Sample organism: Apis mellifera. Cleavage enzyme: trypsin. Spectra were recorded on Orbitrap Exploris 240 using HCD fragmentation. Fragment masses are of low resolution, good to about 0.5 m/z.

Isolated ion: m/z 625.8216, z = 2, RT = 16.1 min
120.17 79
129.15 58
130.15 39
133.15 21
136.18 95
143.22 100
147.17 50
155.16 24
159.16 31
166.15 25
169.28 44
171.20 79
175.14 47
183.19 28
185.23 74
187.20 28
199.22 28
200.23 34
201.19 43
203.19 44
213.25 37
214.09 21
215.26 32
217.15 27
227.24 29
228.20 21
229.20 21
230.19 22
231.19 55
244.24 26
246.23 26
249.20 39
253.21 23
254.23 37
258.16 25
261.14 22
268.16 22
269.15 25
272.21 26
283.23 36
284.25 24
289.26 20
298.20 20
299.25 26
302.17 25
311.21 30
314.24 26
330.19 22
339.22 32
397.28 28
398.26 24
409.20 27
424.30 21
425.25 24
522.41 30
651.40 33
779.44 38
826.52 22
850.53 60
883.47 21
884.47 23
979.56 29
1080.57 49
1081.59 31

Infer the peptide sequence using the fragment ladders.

At charge 2+, a precursor m/z of 625.8216 gives a neutral mass of 1249.629 Da.

The y-ion series, read from the C-terminus, with a start of 19.018 (water plus a proton):
y1 175.14: +156.12 = R
y2 246.23: +71.09 = A
y3 409.20: +162.97 = Y
y4 522.41: +113.21 = L/I
y5 651.40: +128.99 = E
y6 779.44: +128.04 = K/Q
y7 850.53: +71.09 = A
y8 979.56: +129.03 = E
y9 1080.57: +101.01 = T
MH+ exceeds the last y ion by 170.07, corresponding to maybe A + V, or G + L/I; order not shown

The b series goes from the N-terminus, and its starting value is a proton (1.007):
b2 171.20: +170.19 = maybe A + V, or G + L/I; order not shown
b3 272.21: +101.01 = T

Sequence with mass gaps: <170.19>TEA(K/Q)ELYAR. I and L are not distinguished.

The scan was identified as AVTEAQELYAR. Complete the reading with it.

AV accounts for the 170.19 gap (calc. 170.106).
Its calculated mass is 1249.630 Da, and the precursor gives 1249.629.

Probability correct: 0.99
Fragment ions: 136.18 (Imm-Y), 143.22 (a2), 171.20 (b2), 175.14 (y1), 229.20 (y2-17), 244.24 (a3), 246.23 (y2), 254.23 (b3-18), 272.21 (b3), 409.20 (y3), 522.41 (y4), 651.40 (y5), 779.44 (y6), 850.53 (y7), 979.56 (y8), 1080.57 (y9), 1081.59 (y9 13C)